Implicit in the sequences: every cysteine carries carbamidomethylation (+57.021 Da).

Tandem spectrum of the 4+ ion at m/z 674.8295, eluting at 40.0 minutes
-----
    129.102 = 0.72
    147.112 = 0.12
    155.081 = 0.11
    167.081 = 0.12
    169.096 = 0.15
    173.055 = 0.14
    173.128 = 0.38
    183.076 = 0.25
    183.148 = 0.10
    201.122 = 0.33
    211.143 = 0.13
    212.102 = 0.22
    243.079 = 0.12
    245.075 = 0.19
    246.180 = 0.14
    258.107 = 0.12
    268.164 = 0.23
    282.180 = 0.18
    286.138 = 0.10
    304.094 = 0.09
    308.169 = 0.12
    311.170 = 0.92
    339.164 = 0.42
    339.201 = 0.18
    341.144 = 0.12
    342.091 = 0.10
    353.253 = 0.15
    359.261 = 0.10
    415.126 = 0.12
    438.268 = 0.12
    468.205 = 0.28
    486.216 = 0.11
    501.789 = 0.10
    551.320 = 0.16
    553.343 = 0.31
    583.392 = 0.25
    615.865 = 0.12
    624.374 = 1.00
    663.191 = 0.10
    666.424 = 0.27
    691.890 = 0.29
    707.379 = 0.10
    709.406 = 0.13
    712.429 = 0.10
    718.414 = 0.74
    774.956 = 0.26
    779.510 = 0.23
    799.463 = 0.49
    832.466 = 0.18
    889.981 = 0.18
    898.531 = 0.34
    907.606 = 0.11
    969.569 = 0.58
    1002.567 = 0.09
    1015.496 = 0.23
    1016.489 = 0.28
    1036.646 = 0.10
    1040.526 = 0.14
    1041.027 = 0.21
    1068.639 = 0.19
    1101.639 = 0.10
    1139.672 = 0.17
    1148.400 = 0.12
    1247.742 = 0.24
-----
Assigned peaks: 129.102: y1-H2O, 147.112: y1, 183.076: b2-H2O, 246.180: y2, 258.107: b3, 286.138: int. GVE, 304.094: int. MGD, 308.169: int. LGH, 339.164: b4-H2O, 341.144: int. PNE, 359.261: y3, 468.205: b5-H2O, 486.216: b5, 553.343: y5, 615.865: y11-NH3 2+, 624.374: y11 2+, 666.424: y6, 709.406: y13-H2O 2+, 718.414: y13 2+, 774.956: y14 2+, 779.510: y7, 832.466: y15 2+, 889.981: y16 2+, 907.606: y8, 1036.646: y9, 1040.526: y19 2+, 1041.027: y19 2+ 13C, 1148.400: b11, 1247.742: y11
Sequences that fit:
1. EAGVEMGDEDDLSTPNEKLLGHLVK	99%
Theoretical neutral mass: 2695.3011 Da
Precursor mass error: -4.5 ppm
Explained intensity: 48%
Bond coverage: 16 of 24
Measured neutral mass: 2695.289 Da

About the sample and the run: The sample material stems from Homo sapiens. Protease used: trypsin. Fragmentation mode: HCD.